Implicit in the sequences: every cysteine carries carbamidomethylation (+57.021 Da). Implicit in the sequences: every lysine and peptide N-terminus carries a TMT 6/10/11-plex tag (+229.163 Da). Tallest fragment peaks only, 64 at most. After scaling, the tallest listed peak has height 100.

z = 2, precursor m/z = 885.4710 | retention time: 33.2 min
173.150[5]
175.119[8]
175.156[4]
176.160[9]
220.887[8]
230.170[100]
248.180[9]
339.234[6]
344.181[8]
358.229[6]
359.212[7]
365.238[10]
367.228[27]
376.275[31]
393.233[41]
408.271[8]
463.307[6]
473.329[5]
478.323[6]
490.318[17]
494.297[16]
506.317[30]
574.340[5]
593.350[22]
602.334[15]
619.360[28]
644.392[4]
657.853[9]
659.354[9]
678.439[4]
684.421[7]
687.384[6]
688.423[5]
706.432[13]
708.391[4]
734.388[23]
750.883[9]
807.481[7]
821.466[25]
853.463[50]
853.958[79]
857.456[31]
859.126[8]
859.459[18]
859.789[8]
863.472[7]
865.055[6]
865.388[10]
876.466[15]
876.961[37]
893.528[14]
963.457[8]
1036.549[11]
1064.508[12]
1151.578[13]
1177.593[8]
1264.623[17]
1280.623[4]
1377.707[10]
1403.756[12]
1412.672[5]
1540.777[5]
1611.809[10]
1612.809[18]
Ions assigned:
  376.275 y1 +K
  490.318 y2 +N
  619.360 y3 +E
  734.388 y4 +D
  963.457 y6 +ND
  1064.508 y7 +T
  1177.593 y8 +L
  1264.623 y9 +S
  1377.707 y10 +L
  393.233 b1 +Y
  506.317 b2 +L
  593.350 b3 +S
  706.432 b4 +L
  807.481 b5 +T
  1036.549 b7 +ND
  1151.578 b8 +D
  1280.623 b9 +E
  602.334 y3-NH3
  688.423 b4-H2O
  365.238 a1
  478.323 a2
  678.439 a4
  876.466 p-H2O++
  876.961 p-NH3++
  230.170 whole tag
ID: YLSLTNDDENK
Match probability: 99%
Runners-up: nothing close
Calculated mass: 1768.9249 Da
Precursor error: +1.4 ppm
Explained intensity: 50%
Cleavages seen: 9 of 10
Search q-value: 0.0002
Residues whose order the peaks leave open: N6-D7

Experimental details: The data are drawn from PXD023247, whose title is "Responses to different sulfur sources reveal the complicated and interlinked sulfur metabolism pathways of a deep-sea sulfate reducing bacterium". The biological source of the sample is Oceanidesulfovibrio marinus. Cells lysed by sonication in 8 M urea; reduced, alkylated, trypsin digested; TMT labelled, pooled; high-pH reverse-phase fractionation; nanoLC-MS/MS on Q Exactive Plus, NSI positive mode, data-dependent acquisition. Conditions of this sample: run type: fraction series; strain: CS1; material: cells. The proteins underwent trypsin digestion. Instrument used: Q Exactive Plus. Fragmentation used: HCD.